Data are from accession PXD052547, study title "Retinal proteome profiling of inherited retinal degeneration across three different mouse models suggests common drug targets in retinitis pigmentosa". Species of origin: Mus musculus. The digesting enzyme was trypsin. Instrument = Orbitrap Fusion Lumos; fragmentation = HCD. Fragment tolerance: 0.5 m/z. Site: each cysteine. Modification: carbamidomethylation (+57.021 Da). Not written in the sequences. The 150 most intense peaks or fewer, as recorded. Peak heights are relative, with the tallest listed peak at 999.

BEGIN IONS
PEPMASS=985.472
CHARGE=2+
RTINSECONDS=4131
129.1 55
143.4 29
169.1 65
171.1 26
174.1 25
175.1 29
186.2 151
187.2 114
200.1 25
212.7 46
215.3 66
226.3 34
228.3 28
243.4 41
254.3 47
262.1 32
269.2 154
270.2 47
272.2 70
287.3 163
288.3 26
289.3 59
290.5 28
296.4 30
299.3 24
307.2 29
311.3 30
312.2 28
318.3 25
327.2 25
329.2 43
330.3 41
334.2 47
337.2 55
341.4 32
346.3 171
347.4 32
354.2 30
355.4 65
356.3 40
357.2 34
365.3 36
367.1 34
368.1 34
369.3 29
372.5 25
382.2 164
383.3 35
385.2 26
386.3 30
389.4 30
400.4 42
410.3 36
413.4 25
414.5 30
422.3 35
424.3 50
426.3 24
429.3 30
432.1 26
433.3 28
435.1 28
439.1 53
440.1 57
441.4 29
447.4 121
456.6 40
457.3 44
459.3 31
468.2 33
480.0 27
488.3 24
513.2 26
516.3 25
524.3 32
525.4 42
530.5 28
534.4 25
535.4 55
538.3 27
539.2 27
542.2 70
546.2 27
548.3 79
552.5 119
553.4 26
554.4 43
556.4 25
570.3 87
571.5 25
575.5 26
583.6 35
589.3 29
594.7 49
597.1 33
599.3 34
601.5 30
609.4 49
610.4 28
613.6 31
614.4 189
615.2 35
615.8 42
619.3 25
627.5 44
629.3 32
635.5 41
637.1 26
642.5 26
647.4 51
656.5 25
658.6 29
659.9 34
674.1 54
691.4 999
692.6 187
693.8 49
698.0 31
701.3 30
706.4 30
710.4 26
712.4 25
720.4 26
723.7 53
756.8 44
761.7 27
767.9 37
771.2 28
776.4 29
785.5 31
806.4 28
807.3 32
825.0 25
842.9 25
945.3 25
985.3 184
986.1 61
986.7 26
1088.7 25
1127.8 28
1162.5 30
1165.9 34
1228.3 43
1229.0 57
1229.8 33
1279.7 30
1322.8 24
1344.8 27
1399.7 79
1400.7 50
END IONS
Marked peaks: 175.1 y1+ +R | 289.3 y3+ +GG | 346.3 y4+ +G | 447.4 y5+ +T | 691.4 y7+ +PF | 1399.7 y14+ | 186.2 b2+ +GQ | 287.3 b3+ +T | 400.4 b4+ +L | 457.3 b5+ +G | 570.3 b6+ +L | 627.5 b7+ +G | 169.1 b2-NH3+ | 269.2 b3-H2O+ | 382.2 b4-H2O+ | 552.5 b6-H2O+ | 609.4 b7-H2O+ | 571.5 b6+ 13C | 1400.7 y14+ 13C
Best match: GQTLGLGNTSFSDPFTGGGR via the M+1 peak (prob. 0.60); alternatively GQTLGLGN[Deamidated]TSFSDPFTGGGR (prob. 0.25)
The extra dalton could be deamidation or an isotope peak.
Species: Mus musculus; Observed mass: 1968.929 Da (M+1 peak)